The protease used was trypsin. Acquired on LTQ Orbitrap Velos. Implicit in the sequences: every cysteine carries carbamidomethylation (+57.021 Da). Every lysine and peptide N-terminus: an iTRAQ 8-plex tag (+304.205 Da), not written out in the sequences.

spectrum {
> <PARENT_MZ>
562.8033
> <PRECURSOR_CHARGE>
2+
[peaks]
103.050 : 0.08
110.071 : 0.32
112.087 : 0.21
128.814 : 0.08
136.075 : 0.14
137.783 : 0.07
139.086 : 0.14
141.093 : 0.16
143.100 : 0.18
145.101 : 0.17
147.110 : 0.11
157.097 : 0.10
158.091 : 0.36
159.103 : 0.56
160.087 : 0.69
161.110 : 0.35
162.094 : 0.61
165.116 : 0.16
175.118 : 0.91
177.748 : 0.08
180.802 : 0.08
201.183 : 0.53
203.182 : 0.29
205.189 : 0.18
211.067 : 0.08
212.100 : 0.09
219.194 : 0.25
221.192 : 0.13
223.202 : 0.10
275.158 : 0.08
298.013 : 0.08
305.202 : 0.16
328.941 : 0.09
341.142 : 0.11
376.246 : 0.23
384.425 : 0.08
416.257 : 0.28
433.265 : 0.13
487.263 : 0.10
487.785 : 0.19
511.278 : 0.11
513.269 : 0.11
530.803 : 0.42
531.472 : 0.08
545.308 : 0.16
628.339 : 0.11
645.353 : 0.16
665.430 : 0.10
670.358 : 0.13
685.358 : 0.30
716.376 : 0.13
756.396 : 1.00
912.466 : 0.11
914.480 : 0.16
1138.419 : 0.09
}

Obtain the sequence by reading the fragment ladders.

The uncharged mass of the precursor at m/z 562.8033 (2+) is 1123.592 Da.

y series read C-terminus first; origin at water plus a proton (19.018):
y1 175.118: +156.100 = R
y? 416.257: +241.139 = a mass that would fit L/I + Q
y? 545.308: +129.051 = E
From the final y ion to the full peptide (MH+): 579.29 = a mass that would fit M(+15.99) + Q, after taking off the terminal +304.21

Start at 1.007 (a proton) and follow the b series from the N-terminus:
b1 376.246: +375.239 = A with the terminal +304.21
b2 433.265: +57.019 = G

Between the cleavages of b 433.265 and y 545.308, by the precursor mass: 147.03 = M(+15.99)

That gives AGM[+15.9949]E[241.139]R; these steps do not settle the rest.

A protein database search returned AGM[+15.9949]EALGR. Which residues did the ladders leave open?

241.139 = ALG (calculated 241.143)
Total: 1123.596 Da calculated, 1123.592 Da from the precursor.

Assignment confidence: firm, 98%
Assignments:
- 175.118: y1
- 416.257: y4
- 545.308: y5
- 376.246: b1
- 433.265: b2
- 158.091: y1-NH3
- 628.339: y6-CH4SO
- 685.358: y7-CH4SO
- 716.376: b5-CH4SO
- 530.803: precursor-CH4SO 2+
- 112.087: Imm-R-NH3